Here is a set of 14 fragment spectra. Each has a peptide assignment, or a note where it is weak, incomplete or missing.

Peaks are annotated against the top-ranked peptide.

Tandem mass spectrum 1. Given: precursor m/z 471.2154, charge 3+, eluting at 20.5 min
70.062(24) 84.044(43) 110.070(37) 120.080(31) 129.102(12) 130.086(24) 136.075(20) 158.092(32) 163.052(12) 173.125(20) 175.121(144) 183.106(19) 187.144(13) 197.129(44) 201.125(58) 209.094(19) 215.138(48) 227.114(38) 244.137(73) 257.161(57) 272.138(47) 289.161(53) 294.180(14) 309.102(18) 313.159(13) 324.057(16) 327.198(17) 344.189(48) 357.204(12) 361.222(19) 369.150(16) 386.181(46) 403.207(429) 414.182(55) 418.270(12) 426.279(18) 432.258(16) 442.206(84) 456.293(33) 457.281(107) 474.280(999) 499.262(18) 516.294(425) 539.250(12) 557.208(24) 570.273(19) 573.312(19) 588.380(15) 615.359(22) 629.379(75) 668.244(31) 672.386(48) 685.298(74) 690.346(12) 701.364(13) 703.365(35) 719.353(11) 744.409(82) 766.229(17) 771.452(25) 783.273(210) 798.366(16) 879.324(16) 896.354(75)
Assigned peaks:
175.121 y1 +R
289.161 y2 +N
403.207 y3 +N
516.294 y4 +L
629.379 y5 +L
744.409 y6 +D
244.137 b2 +SR
668.244 b5 +S[Phospho]EQ
783.273 b6 +D
896.354 b7 +L
158.092 y1-NH3
272.138 y2-NH3
386.181 y3-NH3
499.262 y4-NH3
227.114 b2-NH3
313.159 b3-H3PO4
442.206 b4-H3PO4
570.273 b5-H3PO4
685.298 b6-H3PO4
766.229 b6-NH3
798.366 b7-H3PO4
879.324 b7-NH3
84.044 E-H2O immonium
Proposed sequence: SRS[Phospho]EQDLLNNR (prob. 90%); S[Phospho]RSEQDLLNNR (prob. 5%)
The doubt is over which residue is modified.
PTMs: phosphorylation on S3 | Precursor error: -0.6 ppm | Precursor neutral mass: 1410.624 Da

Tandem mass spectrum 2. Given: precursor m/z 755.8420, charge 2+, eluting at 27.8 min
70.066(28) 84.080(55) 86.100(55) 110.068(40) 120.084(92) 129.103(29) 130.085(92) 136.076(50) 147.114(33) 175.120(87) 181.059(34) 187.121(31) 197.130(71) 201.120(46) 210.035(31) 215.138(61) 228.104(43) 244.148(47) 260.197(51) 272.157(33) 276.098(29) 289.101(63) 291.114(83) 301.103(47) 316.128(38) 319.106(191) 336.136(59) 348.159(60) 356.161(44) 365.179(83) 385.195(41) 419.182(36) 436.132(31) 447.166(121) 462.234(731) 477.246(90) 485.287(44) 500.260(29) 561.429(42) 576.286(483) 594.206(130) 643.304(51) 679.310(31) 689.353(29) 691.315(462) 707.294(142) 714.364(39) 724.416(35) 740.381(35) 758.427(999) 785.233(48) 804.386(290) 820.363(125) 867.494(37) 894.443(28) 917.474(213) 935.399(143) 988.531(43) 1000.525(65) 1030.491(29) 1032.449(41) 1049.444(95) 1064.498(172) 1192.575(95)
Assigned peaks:
147.114 y1 +K
365.179 y2 +W[Dioxidation]
462.234 y3 +P
576.286 y4 +N
691.315 y5 +D
804.386 y6 +L
917.474 y7 +L
1064.498 y8 +M[Oxidation]
1192.575 y9 +Q
319.106 b3 +TGC[Carbamidomethyl]
447.166 b4 +Q
594.206 b5 +M[Oxidation]
707.294 b6 +L
820.363 b7 +L
935.399 b8 +D
1049.444 b9 +N
129.103 y1-H2O
130.085 y1-NH3
348.159 y2-NH3
291.114 a3
316.128 PW[Dioxidation] internal
436.132 C[Carbamidomethyl]QM[Oxidation] internal
70.066 P immonium
84.080 K-NH3 immonium
Proposed sequence: TGC[Carbamidomethyl]QM[Oxidation]LLDNPW[Dioxidation]K (prob. 90%)
PTMs: carbamidomethylation on C3, oxidation on M5 and dioxidation on W11 | Precursor error: +6.8 ppm | Precursor neutral mass: 1509.669 Da

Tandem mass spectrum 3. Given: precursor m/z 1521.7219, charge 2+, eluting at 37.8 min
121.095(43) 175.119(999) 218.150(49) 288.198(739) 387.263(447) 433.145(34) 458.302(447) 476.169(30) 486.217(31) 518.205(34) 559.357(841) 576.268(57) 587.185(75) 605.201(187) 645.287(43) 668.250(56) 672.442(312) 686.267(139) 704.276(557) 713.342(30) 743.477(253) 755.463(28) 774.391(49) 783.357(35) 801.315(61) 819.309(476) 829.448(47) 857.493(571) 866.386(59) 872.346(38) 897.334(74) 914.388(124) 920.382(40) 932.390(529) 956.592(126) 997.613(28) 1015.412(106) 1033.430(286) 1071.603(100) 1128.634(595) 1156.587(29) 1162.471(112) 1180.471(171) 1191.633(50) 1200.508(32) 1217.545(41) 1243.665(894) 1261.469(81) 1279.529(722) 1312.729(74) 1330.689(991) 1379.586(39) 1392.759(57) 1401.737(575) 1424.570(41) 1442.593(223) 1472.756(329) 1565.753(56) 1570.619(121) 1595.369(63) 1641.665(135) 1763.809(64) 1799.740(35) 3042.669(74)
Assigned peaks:
175.119 y1 +R
288.198 y2 +I
458.302 y4 +AV
559.357 y5 +T
672.442 y6 +L
743.477 y7 +A
956.592 y9 +VN
1071.603 y10 +D
1128.634 y11 +G
1243.665 y12 +N[Deamidated]
1330.689 y13 +S
1401.737 y14 +A
1472.756 y15 +A
476.169 b5
605.201 b6 +E
704.276 b7 +V
819.309 b8 +D
932.390 b9 +L
1033.430 b10 +T
1180.471 b11 +M[Oxidation]
1279.529 b12 +V
1442.593 b13 +Y
1641.665 b15 +QA
1799.740 b17 +AS
587.185 b6-H2O
686.267 b7-H2O
914.388 b9-H2O
1015.412 b10-H2O
1162.471 b11-H2O
1424.570 b13-H2O
Proposed sequence: GDSSEEVDLTM[Oxidation]VYQAASN[Deamidated]GDVNALTAVIR (prob. 99%)
PTMs: oxidation on M11 and deamidation on N18 | Precursor error: +5.2 ppm | Precursor neutral mass: 3041.429 Da

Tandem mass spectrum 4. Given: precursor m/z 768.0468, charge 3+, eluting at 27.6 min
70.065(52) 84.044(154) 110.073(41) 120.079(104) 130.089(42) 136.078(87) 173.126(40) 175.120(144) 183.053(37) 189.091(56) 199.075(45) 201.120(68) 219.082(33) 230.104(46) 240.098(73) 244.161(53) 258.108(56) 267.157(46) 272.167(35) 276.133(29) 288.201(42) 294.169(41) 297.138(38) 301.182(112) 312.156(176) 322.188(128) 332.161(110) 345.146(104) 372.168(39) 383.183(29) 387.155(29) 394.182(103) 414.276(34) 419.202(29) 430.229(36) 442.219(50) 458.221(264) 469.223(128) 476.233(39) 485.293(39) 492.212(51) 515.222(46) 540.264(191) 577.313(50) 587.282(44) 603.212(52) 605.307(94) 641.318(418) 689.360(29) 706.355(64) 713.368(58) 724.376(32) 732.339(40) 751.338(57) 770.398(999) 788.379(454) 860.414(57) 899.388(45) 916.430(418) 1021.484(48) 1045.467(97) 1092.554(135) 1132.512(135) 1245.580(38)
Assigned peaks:
244.161 y2 +PK
301.182 y3 +G
414.276 y4 +L
1092.554 y10
219.082 b2 +M[Oxidation]A
332.161 b3 +L
419.202 b4 +S
732.339 b7 +GQQ
860.414 b8 +Q
130.089 y1-NH3
713.368 y14-NH3++
899.388 b9-H2O
70.065 P immonium
84.044 E-H2O immonium
Proposed sequence: M[Oxidation]ALSGQQQGPPVAEM[Dioxidation]MLALGPK (prob. 20%); M[Oxidation]ALSGQQQGPPVAEMM[Dioxidation]LALGPK (prob. 10%)
The doubt is over which residue is modified.
Precursor neutral mass: 2301.119 Da

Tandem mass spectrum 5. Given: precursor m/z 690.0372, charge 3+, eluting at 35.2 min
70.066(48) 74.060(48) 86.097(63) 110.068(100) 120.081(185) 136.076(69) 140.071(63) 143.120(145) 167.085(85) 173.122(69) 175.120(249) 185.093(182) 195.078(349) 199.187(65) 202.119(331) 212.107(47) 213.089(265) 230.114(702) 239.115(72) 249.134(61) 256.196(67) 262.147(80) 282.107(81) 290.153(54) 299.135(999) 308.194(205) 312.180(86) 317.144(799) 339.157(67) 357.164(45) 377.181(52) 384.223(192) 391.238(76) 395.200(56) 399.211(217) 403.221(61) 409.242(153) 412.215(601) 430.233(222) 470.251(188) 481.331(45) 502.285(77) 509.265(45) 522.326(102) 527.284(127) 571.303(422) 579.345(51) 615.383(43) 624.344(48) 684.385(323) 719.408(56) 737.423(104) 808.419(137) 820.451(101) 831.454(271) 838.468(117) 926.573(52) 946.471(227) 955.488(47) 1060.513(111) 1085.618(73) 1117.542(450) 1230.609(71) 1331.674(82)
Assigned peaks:
175.120 y1 +R
312.180 y2 +H
399.211 y3 +S
470.251 y4 +A
571.303 y5 +T
684.385 y6 +L
831.454 y7 +F
946.471 y8 +N[Deamidated]
1060.513 y9 +N
1117.542 y10 +G
1230.609 y11 +L
1331.674 y12 +T
230.114 b2 +TQ
317.144 b3 +S
430.233 b4 +L
527.284 b5 +P
624.344 b6 +P
737.423 b7 +I
838.468 b8 +T
212.107 b2-H2O
213.089 b2-NH3
299.135 b3-H2O
412.215 b4-H2O
509.265 b5-H2O
719.408 b7-H2O
820.451 b8-H2O
74.060 a1
202.119 a2
70.066 P immonium
86.097 L/I immonium
120.081 F immonium
Proposed sequence: TQSLPPITLGNN[Deamidated]FLTASHR (prob. 95%); TQSLPPITLGN[Deamidated]NFLTASHR (prob. 5%)
The doubt is over which residue is modified.
PTMs: deamidation on N12 | Precursor error: +7.2 ppm | Precursor neutral mass: 2067.090 Da

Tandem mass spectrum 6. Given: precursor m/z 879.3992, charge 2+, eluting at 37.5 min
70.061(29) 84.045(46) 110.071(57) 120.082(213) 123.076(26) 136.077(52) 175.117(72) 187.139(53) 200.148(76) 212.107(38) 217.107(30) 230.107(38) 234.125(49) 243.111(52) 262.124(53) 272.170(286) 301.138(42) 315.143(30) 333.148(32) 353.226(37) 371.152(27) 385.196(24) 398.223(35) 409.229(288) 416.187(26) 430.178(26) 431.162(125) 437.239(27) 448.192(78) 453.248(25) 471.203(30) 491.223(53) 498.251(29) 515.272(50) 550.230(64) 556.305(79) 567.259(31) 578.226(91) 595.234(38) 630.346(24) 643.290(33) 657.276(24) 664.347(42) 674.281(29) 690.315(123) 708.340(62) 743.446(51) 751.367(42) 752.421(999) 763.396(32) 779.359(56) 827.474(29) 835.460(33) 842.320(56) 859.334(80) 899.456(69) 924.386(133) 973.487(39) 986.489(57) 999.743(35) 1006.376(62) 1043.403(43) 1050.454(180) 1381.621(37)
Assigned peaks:
175.117 y1 +R
272.170 y2 +P
409.229 y3 +H
556.305 y4 +F
752.421 y6 +PV
899.456 y7 +M[Oxidation]
1050.454 y8 +C[Trioxidation]
708.340 b6
859.334 b7 +C[Trioxidation]
1006.376 b8 +M[Oxidation]
835.460 y7-CH4SO
315.143 b3-H2O
430.178 b4-H2O
431.162 b4-NH3
578.226 b5-NH3
690.315 b6-H2O
84.045 Q-NH3 immonium
110.071 H immonium
120.082 F immonium
Proposed sequence: QGFDFLC[Trioxidation]M[Oxidation]PVFHPR (prob. 90%)
PTMs: trioxidation on C7 and oxidation on M8 | Precursor error: +7.8 ppm | Precursor neutral mass: 1756.784 Da

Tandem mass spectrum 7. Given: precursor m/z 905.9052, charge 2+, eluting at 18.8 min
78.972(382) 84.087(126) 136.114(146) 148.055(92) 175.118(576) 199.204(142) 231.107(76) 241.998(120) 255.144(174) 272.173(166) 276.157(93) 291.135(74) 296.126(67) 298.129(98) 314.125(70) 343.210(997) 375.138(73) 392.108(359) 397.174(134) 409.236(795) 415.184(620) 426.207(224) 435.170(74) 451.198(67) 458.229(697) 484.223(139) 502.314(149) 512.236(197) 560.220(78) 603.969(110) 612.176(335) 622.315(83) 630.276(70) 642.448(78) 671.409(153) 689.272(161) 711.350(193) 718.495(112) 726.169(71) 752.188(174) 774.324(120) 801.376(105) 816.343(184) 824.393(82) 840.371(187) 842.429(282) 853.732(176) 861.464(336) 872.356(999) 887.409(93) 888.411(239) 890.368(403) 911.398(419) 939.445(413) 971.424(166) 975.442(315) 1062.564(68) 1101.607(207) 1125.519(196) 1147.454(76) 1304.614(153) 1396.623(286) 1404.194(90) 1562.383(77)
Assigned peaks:
175.118 y1 +R
409.236 y3 +PH
560.220 y4 +C[Trioxidation]
872.356 y8
971.424 y9 +V
1396.623 y13
415.184 b4
512.236 b5 +P
840.371 b8 +QAE
939.445 b9 +V
296.126 b3-H2O
397.174 b4-H2O
Proposed sequence: PSETPQAEVGPTGC[Trioxidation]PHR (prob. 40%)
Precursor neutral mass: 1809.796 Da

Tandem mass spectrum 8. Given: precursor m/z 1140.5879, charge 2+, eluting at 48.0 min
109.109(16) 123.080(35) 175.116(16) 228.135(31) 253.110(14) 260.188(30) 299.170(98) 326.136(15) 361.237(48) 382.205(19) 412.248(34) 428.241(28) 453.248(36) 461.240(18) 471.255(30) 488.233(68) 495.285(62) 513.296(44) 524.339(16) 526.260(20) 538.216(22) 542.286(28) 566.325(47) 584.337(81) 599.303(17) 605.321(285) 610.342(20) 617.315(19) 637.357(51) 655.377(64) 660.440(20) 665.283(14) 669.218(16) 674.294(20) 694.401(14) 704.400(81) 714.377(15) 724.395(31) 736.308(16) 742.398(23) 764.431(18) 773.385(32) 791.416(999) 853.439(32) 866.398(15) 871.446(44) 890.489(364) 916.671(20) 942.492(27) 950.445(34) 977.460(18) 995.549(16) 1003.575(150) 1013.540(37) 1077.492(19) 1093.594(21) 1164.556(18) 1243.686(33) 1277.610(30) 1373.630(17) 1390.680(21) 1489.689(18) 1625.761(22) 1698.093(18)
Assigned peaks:
605.321 y5
791.416 y7 +SV
890.489 y8 +V
1003.575 y9 +I
228.135 b2 +IN
299.170 b3 +A
412.248 b4 +L
513.296 b5 +T
584.337 b6 +A
655.377 b7 +A
742.398 b8 +S
871.446 b9 +E
942.492 b10 +A
1013.540 b11 +A
1277.610 b13 +C[Trioxidation]L
1390.680 b14 +I
495.285 b5-H2O
566.325 b6-H2O
637.357 b7-H2O
724.395 b8-H2O
853.439 b9-H2O
Proposed sequence: INALTAASEAAC[Trioxidation]LIVSVDETIK (prob. 85%)
PTMs: trioxidation on C12 | Precursor error: +2.0 ppm | Precursor neutral mass: 2279.161 Da

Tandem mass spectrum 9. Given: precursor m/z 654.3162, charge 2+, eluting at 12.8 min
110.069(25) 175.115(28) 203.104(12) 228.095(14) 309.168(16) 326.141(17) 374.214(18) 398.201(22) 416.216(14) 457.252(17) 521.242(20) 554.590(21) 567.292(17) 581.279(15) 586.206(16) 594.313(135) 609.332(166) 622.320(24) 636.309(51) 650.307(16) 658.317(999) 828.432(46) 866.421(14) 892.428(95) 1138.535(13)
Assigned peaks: none
Proposed sequence: unidentified
Precursor neutral mass: 1306.618 Da

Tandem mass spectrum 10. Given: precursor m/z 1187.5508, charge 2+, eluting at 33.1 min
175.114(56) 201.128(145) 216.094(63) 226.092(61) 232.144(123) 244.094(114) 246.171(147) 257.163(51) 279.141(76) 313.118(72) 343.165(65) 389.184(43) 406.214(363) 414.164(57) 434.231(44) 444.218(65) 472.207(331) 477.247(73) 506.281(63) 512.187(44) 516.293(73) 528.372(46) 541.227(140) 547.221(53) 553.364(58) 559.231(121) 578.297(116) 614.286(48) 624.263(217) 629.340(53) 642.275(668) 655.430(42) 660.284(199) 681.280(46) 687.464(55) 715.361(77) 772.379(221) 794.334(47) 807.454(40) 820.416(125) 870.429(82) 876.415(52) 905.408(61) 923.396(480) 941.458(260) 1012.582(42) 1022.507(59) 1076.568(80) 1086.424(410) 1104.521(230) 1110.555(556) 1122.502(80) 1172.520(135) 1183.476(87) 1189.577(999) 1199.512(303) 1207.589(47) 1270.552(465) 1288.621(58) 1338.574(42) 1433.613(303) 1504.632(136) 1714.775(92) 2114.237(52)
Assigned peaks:
406.214 y3 +C[Carbamidomethyl]VK
477.247 y4 +A
578.297 y5 +T
715.361 y6 +H
772.379 y7 +G
1086.424 y9 +YC[Trioxidation]
1199.512 y10 +L
1270.552 y11 +A
1433.613 y12 +Y
1504.632 y13 +A
1714.775 y15 +PL
343.165 b3 +DIN
472.207 b4 +E
559.231 b5 +S
660.284 b6 +T
870.429 b8 +PL
941.458 b9 +A
1104.521 b10 +Y
1288.621 b12 +AL
389.184 y3-NH3
541.227 b5-H2O
642.275 b6-H2O
244.094 NE internal
Proposed sequence: DINESTPLAYALYC[Trioxidation]GHTAC[Carbamidomethyl]VK (prob. 90%)
PTMs: trioxidation on C14 and carbamidomethylation on C19 | Precursor error: +10.7 ppm | Precursor neutral mass: 2373.087 Da

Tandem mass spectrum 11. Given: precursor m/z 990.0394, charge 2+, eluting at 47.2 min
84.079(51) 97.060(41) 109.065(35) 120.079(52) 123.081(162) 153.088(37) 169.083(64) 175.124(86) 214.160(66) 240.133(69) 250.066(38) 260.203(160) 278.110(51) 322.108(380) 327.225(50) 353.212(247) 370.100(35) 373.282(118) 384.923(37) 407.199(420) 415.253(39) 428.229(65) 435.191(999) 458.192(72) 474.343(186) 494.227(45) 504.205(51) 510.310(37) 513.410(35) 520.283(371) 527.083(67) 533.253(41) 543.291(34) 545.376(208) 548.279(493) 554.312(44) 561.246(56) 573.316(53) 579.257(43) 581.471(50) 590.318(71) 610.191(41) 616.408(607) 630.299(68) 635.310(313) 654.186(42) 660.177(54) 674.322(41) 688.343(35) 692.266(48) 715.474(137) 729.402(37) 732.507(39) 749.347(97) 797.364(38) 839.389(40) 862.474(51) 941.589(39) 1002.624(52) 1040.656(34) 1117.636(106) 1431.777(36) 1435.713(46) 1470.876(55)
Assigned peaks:
373.282 y3 +LLK
545.376 y5 +AT
616.408 y6 +A
715.474 y7 +V
1002.624 y10 +SSL
1117.636 y11 +D
322.108 b3 +IGC[Trioxidation]
435.191 b4 +L
548.279 b5 +L
635.310 b6 +S
749.347 b8 +GG
674.322 b7-H2O
407.199 a4
520.283 a5
Proposed sequence: IGC[Trioxidation]LLSGGLDSSLVAATLLK (prob. 85%)
PTMs: trioxidation on C3 | Precursor error: -0.7 ppm | Precursor neutral mass: 1978.064 Da

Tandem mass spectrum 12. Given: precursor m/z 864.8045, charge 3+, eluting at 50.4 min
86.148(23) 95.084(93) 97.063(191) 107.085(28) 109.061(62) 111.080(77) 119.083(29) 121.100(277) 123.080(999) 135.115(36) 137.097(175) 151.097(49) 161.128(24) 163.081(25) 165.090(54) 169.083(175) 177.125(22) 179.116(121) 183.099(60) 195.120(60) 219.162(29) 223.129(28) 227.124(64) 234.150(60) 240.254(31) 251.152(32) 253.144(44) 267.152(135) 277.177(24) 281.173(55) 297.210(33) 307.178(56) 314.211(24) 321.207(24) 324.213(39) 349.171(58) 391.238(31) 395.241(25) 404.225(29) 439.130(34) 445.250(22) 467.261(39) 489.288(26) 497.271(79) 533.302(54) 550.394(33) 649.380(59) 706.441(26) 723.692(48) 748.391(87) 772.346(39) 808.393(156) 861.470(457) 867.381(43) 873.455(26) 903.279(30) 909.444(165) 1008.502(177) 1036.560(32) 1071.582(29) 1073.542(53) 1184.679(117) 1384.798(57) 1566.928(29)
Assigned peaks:
349.171 y3 +DSK
533.302 y5 +AL
267.152 y5++
808.393 y8 +GM[Oxidation]A
909.444 y9 +T
1008.502 y10 +V
861.470 b7
1071.582 b9 +PL
1184.679 b10 +I
1384.798 b12 +IS
109.061 y2-NH3++
227.124 b2-H2O
1566.928 b14-H2O
314.211 IIS internal
Proposed sequence: MLQM[Dioxidation]LVLPLIISSLVTGM[Oxidation]AALDSK (prob. 30%); M[Dioxidation]LQMLVLPLIISSLVTGM[Oxidation]AALDSK (prob. 5%)
The doubt is over which residue is modified.
Precursor neutral mass: 2591.392 Da

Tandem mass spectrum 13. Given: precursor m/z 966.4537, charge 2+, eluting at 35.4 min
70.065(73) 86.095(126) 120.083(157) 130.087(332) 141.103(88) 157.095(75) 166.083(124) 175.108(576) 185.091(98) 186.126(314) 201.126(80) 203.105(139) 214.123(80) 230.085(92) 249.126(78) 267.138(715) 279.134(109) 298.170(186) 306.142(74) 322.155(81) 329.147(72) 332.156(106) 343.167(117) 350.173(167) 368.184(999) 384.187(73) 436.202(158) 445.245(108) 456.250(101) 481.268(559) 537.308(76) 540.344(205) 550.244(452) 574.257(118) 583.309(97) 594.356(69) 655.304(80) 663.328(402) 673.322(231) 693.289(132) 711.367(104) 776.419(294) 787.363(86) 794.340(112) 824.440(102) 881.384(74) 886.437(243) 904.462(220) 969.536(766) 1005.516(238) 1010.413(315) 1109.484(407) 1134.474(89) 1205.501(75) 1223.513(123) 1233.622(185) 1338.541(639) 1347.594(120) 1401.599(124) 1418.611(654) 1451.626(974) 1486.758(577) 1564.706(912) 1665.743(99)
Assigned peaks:
267.138 y2 +TF
368.184 y3 +T
481.268 y4 +I
594.356 y5 +I
693.289 b5
794.340 b6 +T
881.384 b7 +S
1010.413 b8 +E
1109.484 b9 +V
1223.513 b10 +N
1338.541 b11 +D
1451.626 b12 +I
1564.706 b13 +I
1665.743 b14 +T
249.126 y2-H2O
350.173 y3-H2O
904.462 y8-H2O
1205.501 b10-H2O
175.108 TT-CO internal
203.105 TT internal
329.147 VND internal
456.250 NDII internal
86.095 L/I immonium
120.083 F immonium
Proposed sequence: YREEDTSEVNDIITTF (prob. 99%)
PTMs: none | Precursor error: +6.8 ppm | Precursor neutral mass: 1930.893 Da

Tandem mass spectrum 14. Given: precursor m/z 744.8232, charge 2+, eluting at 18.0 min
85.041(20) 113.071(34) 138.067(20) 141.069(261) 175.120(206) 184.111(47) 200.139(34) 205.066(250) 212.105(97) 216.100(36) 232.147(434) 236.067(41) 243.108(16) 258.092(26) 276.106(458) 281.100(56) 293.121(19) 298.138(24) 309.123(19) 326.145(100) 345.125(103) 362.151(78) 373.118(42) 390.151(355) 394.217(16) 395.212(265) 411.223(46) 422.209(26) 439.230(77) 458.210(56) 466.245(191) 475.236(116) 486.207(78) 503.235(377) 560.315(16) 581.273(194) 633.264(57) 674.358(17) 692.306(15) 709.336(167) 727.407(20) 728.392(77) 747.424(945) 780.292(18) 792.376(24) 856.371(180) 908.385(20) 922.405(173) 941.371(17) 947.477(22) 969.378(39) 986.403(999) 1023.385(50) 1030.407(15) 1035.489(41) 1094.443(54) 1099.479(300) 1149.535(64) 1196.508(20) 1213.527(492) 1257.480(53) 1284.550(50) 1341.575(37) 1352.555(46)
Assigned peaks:
175.120 y1 +R
466.245 y4 +AYG
581.273 y5 +D
709.336 y6 +Q
986.403 y8 +NM[Dioxidation]
1099.479 y9 +I
1213.527 y10 +N
1284.550 y11 +A
1341.575 y12 +G
205.066 b2 +M[Oxidation]G
276.106 b3 +A
390.151 b4 +N
503.235 b5 +I
780.292 b7 +NM[Dioxidation]
1023.385 b9 +QD
1094.443 b10 +A
1257.480 b11 +Y
692.306 y6-NH3
969.378 y8-NH3
1196.508 y10-NH3
212.105 b3-CH4SO
258.092 b3-H2O
326.145 b4-CH4SO
373.118 b4-NH3
439.230 b5-CH4SO
486.207 b5-NH3
362.151 a4
475.236 a5
243.108 GAN internal
Proposed sequence: M[Oxidation]GANINM[Dioxidation]QDAYGR (prob. 90%)
PTMs: oxidation on M1 and dioxidation on M7 | Precursor error: +12.4 ppm | Precursor neutral mass: 1487.632 Da

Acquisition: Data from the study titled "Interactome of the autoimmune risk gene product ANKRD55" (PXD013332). Organism: Homo sapiens. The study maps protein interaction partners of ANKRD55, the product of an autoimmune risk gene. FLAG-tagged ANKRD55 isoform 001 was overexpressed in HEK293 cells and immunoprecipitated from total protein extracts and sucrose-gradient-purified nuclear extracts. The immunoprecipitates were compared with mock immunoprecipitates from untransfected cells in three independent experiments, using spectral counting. The peptides result from digestion with trypsin. The peptide ions were fragmented by CID.